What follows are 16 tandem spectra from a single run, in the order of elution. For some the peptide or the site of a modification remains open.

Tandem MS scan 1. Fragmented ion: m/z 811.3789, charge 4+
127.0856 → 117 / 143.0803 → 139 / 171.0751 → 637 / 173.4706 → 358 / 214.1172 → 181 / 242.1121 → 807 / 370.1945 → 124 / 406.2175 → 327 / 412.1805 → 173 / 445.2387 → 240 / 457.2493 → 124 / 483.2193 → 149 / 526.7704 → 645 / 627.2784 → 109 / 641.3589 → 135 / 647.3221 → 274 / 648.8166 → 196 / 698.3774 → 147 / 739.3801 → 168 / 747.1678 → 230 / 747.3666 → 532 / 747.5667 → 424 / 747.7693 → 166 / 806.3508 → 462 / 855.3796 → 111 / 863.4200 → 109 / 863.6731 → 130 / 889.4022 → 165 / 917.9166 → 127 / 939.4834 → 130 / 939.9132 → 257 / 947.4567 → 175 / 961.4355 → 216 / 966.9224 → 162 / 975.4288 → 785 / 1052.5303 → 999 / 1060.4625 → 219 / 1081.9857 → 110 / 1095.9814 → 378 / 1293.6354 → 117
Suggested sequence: DGPP(ox)GP(ox)KGDRGETGNSGPP(ox)GAP(ox)GAP(ox)GAP(ox)GPVGPSGK (confidence 15%); DGP(ox)P(ox)GPKGDRGETGNSGPP(ox)GAP(ox)GAP(ox)GAP(ox)GPVGPSGK (confidence 15%); anything else (confidence 70%)
Positional isomers that this scan does not fully resolve.
Observed mass: 3241.486 Da
Marked peaks under the best match:
1052.53  y12
242.11  a3
975.43  b21++
526.77  y12++
171.08  int P(ox)G
806.35  b17++
1095.98  b24++
406.22  y9++
647.32  y15++
939.91  b20++
445.24  y5
1060.46  b23++
214.12  y5-H2O++
412.18  int P(ox)GAP(ox)G
966.92  b21-NH3++
483.22  int P(ox)GAP(ox)GA
698.38  y8
143.08  int P(ox)G-CO
641.36  y7
939.48  y11
457.25  int KGDR
1293.64  y15

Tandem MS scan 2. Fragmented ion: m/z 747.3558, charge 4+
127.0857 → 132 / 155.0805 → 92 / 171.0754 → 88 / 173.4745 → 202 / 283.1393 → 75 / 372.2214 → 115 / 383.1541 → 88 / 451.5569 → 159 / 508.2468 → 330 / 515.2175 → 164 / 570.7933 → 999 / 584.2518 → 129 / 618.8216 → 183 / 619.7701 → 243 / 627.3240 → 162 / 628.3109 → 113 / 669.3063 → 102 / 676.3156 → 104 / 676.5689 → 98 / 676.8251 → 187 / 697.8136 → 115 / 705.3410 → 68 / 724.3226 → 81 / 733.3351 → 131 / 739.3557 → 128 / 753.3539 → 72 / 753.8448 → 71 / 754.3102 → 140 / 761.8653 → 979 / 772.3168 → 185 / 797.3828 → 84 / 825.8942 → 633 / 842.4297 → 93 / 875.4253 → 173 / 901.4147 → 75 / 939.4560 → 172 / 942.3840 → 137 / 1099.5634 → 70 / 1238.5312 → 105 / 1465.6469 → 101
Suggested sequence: GDRGEP(ox)GSP(ox)GPAGAVGAP(ox)GPNGPSGAVGRP(ox)GNR (confidence 30%); anything else (confidence 70%)
Observed mass: 2985.394 Da
Marked peaks:
570.79  y12++
619.77  b14++
772.32  b8
515.22  b5
754.31  b8-H2O
942.38  b10
733.34  b17++
584.25  b13++
697.81  b16++
1238.53  b14
669.31  b15++
1465.65  b17
724.32  b17-H2O++
283.14  int GPAG

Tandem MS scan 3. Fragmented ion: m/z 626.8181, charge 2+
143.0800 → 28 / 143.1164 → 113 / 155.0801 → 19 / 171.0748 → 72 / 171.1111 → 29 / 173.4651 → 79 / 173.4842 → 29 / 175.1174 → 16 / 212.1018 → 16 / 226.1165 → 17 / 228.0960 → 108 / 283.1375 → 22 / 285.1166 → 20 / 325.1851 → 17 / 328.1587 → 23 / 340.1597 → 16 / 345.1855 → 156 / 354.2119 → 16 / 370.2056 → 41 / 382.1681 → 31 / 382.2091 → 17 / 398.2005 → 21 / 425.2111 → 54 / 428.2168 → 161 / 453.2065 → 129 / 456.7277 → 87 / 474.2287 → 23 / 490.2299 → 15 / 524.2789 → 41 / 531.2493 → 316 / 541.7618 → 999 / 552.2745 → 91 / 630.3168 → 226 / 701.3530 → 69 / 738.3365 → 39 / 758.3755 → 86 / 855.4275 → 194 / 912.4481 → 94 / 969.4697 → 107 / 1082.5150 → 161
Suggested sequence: GLP(ox)GGPGAVGEP(ox)GR (confidence 75%); anything else (confidence 25%)
Observed mass: 1251.622 Da
Marked peaks:
541.76  y12++
531.25  y5
630.32  y6
855.43  y9
1082.52  y12
428.22  y9++
345.19  y3
453.21  int P(ox)GGPGA
143.12  a2
228.10  int P(ox)GG
969.47  y11
912.45  y10
552.27  b7
456.73  y10++
758.38  y8
171.07  int P(ox)G
701.35  y7
370.21  a5
524.28  a7
382.17  int P(ox)GGPG
171.11  b2
143.08  int P(ox)G-CO
328.16  y3-NH3
474.23  y4
283.14  int GPGA
398.20  b5
155.08  int GP
382.21  int PGAVG
325.19  int PGAV
226.12  int PGA
175.12  y1
212.10  int GGP

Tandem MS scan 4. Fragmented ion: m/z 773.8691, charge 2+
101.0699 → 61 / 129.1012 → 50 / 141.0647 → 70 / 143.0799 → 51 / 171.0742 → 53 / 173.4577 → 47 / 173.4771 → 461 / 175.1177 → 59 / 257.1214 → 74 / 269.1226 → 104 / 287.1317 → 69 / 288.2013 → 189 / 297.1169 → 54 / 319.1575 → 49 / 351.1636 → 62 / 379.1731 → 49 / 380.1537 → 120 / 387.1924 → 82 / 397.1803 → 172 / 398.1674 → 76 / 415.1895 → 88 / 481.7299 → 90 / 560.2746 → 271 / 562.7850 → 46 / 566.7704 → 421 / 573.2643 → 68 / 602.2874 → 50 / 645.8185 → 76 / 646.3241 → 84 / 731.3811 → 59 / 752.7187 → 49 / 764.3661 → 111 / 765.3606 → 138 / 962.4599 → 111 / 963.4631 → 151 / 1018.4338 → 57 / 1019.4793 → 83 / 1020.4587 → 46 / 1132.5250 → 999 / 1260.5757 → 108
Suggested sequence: GTQGAP(ox)GPTGFP(ox)GSAGR (confidence 75%); anything else (confidence 25%)
Observed mass: 1545.724 Da
Marked peaks:
1132.53  y12
566.77  y12++
560.27  y6
397.18  b5-H2O
962.46  y10
764.37  y8
1260.58  y14
269.12  b3-H2O
481.73  y10++
415.19  b5
1019.48  y11
387.19  a5
398.17  b5-NH3
257.12  int QGA
141.06  b2-H2O
287.13  b3
573.26  int P(ox)GPTGF
101.07  imm. Q
175.12  y1
171.07  int P(ox)G
143.08  int P(ox)G-CO
602.29  y13++

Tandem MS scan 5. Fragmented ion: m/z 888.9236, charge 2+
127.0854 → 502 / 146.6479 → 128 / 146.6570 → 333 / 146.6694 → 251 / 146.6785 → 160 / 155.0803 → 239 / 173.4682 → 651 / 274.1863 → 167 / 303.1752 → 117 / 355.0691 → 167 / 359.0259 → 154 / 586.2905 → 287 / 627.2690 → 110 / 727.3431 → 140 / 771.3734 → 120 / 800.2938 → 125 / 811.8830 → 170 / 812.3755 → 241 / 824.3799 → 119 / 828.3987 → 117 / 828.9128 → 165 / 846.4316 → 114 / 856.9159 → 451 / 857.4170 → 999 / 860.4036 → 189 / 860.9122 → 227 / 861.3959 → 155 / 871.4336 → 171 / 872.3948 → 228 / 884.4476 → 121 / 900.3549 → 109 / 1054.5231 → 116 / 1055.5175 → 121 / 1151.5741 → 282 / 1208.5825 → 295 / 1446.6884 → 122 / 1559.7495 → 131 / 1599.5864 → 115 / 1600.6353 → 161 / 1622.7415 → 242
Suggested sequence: GPP(ox)GPM(ox)GPP(ox)GLGGAPGEAGR (confidence 30%); GPP(ox)GP(ox)MGPP(ox)GLGGAPGEAGR (confidence 10%); anything else (confidence 60%)
Positional isomers that this scan does not fully resolve.
Observed mass: 1775.833 Da
Marked peaks under the best match:
127.09  a2
856.92  p-CH4SO++
1208.58  y14
586.29  y6
1151.57  y13
1622.74  y18
155.08  b2
860.91  y19++ 13C
860.40  y19++
811.88  y18++
1055.52  y12 13C
884.45  y10
771.37  y9
828.40  y19-CH4SO++
303.18  y3
1054.52  y12

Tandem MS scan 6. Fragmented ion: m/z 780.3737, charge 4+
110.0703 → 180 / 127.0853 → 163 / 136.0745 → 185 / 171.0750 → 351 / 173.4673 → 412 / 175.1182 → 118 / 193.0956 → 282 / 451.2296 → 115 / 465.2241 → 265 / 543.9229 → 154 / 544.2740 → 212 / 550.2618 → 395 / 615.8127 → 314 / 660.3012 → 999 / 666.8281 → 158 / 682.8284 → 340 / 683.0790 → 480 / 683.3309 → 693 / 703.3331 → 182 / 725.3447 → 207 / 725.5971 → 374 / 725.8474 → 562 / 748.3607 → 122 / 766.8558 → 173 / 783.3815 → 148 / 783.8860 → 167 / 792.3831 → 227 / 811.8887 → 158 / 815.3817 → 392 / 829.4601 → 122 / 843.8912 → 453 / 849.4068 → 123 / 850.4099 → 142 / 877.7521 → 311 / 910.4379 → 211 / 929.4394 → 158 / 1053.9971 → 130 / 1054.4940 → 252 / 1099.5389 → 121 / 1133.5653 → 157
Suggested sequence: GYP(ox)GPP(ox)GPSGIP(ox)GHIGPP(ox)GP(ox)SSMDHGFLVTR (confidence 25%); GYP(ox)GP(ox)PGPSGIP(ox)GHIGPP(ox)GPSSM(ox)DHGFLVTR (confidence 5%); anything else (confidence 70%)
Positional isomers that this scan does not fully resolve.
Observed mass: 3117.466 Da
Marked peaks under the best match:
660.30  b14++
725.85  y29++++ 13C2
843.89  y16++
815.38  y15++
725.60  y29++++ 13C
877.75  y26+++
193.10  a2
1054.49  y20++ 13C
725.34  y29++++
136.07  imm. Y
110.07  imm. H
766.86  y14++
543.92  y15+++
1054.00  y20++
829.46  y7
175.12  y1

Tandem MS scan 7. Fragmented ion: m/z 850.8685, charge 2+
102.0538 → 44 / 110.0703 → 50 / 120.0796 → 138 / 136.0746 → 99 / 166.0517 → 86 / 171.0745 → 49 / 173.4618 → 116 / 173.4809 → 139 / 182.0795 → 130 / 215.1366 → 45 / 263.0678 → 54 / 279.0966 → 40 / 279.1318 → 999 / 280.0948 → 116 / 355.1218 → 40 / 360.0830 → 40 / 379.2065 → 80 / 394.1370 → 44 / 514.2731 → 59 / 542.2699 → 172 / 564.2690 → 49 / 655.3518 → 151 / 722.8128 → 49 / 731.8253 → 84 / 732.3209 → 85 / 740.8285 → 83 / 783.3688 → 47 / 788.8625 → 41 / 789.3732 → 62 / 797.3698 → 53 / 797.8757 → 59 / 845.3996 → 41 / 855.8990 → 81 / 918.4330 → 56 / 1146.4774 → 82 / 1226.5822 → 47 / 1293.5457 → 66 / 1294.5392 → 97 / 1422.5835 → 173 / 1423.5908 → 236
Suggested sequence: AGIHYIGGC(cam)C(cam)GFEPY (confidence 90%)
Backbone bonds with an ion: 7 of 14
Observed mass: 1699.722 Da
Cleavage: one end was not made by the enzyme
Marked peaks:
279.13  y2
1423.59  b13 13C
1422.58  b13
542.27  b5
655.35  b6
120.08  imm. F
182.08  y1
136.07  imm. Y
1294.54  b12 13C
1146.48  b11
379.21  b4
1293.55  b12
514.27  a5
110.07  imm. H
102.05  imm. E

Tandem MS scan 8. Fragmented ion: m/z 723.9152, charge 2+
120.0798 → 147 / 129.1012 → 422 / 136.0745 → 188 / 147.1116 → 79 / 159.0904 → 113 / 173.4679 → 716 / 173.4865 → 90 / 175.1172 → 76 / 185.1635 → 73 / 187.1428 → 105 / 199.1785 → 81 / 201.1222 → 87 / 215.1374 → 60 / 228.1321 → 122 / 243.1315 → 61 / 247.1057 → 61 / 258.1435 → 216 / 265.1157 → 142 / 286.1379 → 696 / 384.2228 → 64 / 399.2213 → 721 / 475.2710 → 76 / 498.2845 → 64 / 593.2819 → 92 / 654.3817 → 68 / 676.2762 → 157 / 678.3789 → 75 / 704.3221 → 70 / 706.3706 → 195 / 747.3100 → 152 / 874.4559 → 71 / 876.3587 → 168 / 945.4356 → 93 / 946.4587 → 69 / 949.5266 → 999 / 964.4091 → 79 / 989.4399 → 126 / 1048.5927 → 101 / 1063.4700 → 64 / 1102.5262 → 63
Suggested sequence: (cam)-VELVPPTPAEIPK (confidence 30%); VE(cam)LVPPTPAEIPK (confidence 5%); anything else (confidence 65%)
Positional isomers that this scan does not fully resolve.
Observed mass: 1445.816 Da
Marked peaks under the best match:
949.53  y9
399.22  b3
286.14  b2
129.10  a1
258.14  a2
1048.59  y10
147.11  y1
475.27  y9++
654.38  y6
498.28  b4
243.13  int EL
215.14  int EL-CO

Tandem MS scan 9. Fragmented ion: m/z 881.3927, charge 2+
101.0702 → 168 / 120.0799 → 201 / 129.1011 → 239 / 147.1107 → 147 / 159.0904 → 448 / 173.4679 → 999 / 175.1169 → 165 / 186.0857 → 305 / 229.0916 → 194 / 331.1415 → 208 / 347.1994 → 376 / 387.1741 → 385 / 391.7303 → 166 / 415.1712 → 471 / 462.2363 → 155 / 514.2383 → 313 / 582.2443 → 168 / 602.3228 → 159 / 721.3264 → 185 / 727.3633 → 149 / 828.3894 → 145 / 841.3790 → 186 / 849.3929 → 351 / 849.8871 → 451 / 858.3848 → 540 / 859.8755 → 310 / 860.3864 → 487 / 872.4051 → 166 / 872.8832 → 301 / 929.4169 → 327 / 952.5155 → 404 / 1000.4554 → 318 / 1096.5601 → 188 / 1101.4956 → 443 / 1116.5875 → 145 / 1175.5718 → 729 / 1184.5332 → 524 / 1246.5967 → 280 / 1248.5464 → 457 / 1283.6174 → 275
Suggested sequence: (carb)-ANWVM(ox)TAAHC(cam)VDTAR (confidence 85%); anything else (confidence 15%)
Backbone bonds with an ion: 11 of 14
Protein match: pancreatic elastase (ROHU_002227, A0A498NIE7)
Position in protein: 66-80
Observed mass: 1760.771 Da
Marked peaks:
858.38  y7
1184.53  y11-CH4SO
415.17  b3
1248.55  y11
849.89  p-CH4SO++ 13C
159.09  imm. W
1101.50  y10
387.17  a3
347.20  y3
849.39  p-CH4SO++
929.42  y8
1000.46  y9
514.24  b4
872.88  p-NH3++
229.09  b2
721.33  y6
175.12  y1
462.24  y4

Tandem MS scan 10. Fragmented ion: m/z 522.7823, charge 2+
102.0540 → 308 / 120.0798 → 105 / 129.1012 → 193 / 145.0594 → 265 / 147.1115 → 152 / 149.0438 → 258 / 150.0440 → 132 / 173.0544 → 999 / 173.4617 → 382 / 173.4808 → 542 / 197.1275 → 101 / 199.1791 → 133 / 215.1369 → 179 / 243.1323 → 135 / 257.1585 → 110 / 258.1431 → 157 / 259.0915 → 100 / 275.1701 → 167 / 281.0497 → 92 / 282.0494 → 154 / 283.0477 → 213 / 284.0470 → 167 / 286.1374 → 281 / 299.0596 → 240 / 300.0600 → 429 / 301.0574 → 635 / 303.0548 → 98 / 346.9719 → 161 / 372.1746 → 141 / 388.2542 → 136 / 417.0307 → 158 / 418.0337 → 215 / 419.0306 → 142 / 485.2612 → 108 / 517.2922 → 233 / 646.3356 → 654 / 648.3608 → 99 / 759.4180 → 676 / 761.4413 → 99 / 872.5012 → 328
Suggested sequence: (carb)-EIIEELQK (confidence 90%)
Backbone bonds with an ion: 7 of 7
Observed mass: 1043.550 Da
Marked peaks:
173.05  b1
759.42  y6
646.34  y5
872.50  y7
102.05  imm. E
286.14  b2
145.06  a1
517.29  y4
129.10  y1-H2O
215.14  int IE-CO
275.17  y2
258.14  a2
147.11  y1
372.17  int IEE
388.25  y3
243.13  int IE
257.16  y2-H2O
259.09  int EE

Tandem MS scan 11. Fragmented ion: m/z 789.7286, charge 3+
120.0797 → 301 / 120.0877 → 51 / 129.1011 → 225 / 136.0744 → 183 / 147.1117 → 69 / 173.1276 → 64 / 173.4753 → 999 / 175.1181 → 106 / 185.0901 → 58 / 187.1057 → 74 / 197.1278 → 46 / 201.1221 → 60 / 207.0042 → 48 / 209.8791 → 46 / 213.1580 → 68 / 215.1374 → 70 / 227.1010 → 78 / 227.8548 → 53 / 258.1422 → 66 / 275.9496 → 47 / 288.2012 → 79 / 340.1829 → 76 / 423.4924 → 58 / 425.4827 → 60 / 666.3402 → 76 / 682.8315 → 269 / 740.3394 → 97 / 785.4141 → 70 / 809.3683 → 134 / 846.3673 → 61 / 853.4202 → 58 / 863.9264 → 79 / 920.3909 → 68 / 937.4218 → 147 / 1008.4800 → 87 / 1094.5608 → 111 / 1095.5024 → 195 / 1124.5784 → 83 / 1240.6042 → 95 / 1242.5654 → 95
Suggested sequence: FKPDPSIPELFSAQNEDYLR selected as M+1 (confidence 90%)
Backbone bonds with an ion: 8 of 19
Observed mass: 2366.164 Da (M+1 peak)
Marked peaks:
120.08  imm. F
1095.50  y9
136.07  imm. Y
937.42  y7
809.37  y6
175.12  y1
1242.57  y10
1008.48  y8
1124.58  b10
288.20  y2
340.18  int IPE
785.41  b7
920.39  y7-NH3

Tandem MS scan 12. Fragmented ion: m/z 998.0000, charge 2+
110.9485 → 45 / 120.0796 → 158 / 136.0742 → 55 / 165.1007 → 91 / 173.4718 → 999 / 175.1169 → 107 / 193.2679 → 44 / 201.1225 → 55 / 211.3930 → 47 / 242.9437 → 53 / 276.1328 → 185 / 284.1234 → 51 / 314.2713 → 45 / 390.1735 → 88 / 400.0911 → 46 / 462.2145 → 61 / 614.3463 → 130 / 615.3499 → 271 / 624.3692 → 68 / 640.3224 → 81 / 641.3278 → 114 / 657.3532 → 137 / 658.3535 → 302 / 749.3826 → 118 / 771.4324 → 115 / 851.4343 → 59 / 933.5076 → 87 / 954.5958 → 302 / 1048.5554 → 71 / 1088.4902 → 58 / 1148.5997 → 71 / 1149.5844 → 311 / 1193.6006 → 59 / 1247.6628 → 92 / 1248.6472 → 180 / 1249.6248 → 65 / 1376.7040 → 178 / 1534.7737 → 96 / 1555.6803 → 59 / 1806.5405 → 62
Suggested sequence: FQNAGTQVTN(deam)ALNFAIER (confidence 95%)
Backbone bonds with an ion: 9 of 17
Protein match: Tryptophan 2,3-dioxygenase (TDO2, A0A498NRY6)
Position in protein: 1163-1180
Observed mass: 1993.985 Da
Marked peaks:
1149.58  y10
276.13  b2
1248.65  y11
1376.70  y12
120.08  imm. F
749.38  y6
175.12  y1
1534.77  y14
390.17  b3
933.51  y8
851.43  y16-H2O++

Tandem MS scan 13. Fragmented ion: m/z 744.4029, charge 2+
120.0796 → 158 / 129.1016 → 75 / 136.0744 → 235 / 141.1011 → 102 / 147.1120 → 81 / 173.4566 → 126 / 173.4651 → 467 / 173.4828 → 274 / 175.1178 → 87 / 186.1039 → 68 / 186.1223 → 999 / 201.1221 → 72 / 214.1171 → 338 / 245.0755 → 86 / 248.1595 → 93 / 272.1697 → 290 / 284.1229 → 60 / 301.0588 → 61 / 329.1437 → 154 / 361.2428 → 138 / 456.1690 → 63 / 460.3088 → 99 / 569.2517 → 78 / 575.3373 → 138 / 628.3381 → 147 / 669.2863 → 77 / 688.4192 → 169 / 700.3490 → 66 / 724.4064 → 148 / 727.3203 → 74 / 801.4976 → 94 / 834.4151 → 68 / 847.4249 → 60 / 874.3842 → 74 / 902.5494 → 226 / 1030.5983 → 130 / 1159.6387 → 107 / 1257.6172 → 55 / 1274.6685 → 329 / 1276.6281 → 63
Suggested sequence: (cam)-GVDEQTIIDVLTK (confidence 65%); anything else (confidence 35%)
Observed mass: 1486.791 Da
Marked peaks:
186.12  a2
214.12  b2
1274.67  y11
902.55  y8
688.42  y6
329.14  b3
361.24  y3
575.34  y5
1030.60  y9
1159.64  y10
460.31  y4
801.50  y7
248.16  y2
245.08  int DE
147.11  y1
669.29  b6-H2O
129.10  y1-H2O

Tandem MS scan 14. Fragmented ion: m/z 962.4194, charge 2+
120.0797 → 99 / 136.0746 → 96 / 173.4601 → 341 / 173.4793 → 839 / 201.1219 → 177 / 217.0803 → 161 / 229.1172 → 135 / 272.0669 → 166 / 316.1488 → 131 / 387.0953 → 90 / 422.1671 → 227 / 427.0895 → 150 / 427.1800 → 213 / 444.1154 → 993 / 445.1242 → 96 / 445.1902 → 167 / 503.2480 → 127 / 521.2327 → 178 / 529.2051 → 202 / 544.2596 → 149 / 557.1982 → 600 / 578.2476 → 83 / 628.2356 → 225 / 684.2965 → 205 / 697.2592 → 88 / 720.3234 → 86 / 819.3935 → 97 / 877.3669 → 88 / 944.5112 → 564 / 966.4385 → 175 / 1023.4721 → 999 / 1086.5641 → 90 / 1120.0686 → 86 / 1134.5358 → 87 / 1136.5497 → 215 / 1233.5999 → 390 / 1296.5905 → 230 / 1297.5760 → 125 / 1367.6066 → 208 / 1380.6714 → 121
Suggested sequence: C(cam)Q(-nh3)DGLAC(cam)IPLEYVC(cam)DK (confidence 75%); anything else (confidence 25%)
Observed mass: 1922.824 Da
Marked peaks:
1023.47  y8
444.12  b4
557.20  b5
1296.59  y10
422.17  y3
628.24  b6
1136.55  y9
1367.61  y11
684.30  y5
529.21  a5
521.23  y4
272.07  b2
427.09  b4-NH3
503.25  int PLEY
136.07  imm. Y
387.10  b3

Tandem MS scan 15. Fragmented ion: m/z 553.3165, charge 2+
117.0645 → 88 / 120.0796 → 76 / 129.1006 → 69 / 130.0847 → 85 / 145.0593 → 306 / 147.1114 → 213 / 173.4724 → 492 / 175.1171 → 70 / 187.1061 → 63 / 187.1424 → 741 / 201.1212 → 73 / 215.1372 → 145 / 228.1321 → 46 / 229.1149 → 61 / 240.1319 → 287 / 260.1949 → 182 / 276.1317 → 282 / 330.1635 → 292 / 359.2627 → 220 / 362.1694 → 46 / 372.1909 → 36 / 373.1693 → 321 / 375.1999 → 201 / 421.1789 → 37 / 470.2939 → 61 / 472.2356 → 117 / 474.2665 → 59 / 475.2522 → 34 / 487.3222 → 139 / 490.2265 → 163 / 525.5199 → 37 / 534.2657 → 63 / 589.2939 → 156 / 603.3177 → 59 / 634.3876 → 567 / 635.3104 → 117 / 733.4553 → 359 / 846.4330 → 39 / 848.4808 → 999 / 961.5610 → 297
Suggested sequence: (carb)-TLDVFQVLK (confidence 90%)
Backbone bonds with an ion: 8 of 8
Observed mass: 1104.618 Da
Marked peaks:
848.48  y7
634.39  y5
733.46  y6
373.17  b3
145.06  b1
961.56  y8
240.13  b2-H2O
276.13  int FQ
359.26  y3
147.11  y1
375.20  int VFQ
260.19  y2
490.23  int DVFQ
487.32  y4
472.24  b4
117.06  a1
130.08  y1-NH3
120.08  imm. F
201.12  int LD-CO
129.10  y1-H2O
470.29  y4-NH3
229.11  int LD
474.27  int VFQV
362.17  int DVF
228.13  int QV
846.43  b7
475.25  int LDVF

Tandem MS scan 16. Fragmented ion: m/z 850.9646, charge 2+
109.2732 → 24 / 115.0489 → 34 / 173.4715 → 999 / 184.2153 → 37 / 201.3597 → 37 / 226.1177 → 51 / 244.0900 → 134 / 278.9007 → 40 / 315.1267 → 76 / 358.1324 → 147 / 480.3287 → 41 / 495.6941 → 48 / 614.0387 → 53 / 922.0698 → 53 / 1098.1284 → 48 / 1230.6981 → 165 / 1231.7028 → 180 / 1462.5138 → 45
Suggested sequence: (carb)-AENIPQVLFLITDGK (confidence 35%); anything else (confidence 65%)
Observed mass: 1699.915 Da
Marked peaks:
1231.70  y11 13C
1230.70  y11
358.13  b3
244.09  b2
115.05  b1

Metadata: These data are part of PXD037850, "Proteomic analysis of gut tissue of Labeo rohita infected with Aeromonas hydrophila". Taxonomy: Labeo rohita. Experimental condition: material: intestine tissue; treatment: vehicle (PBS injection); time: 48 hours post infection. Enzyme used for proteolysis: trypsin. MS/MS on Orbitrap Fusion, fragmentation by HCD.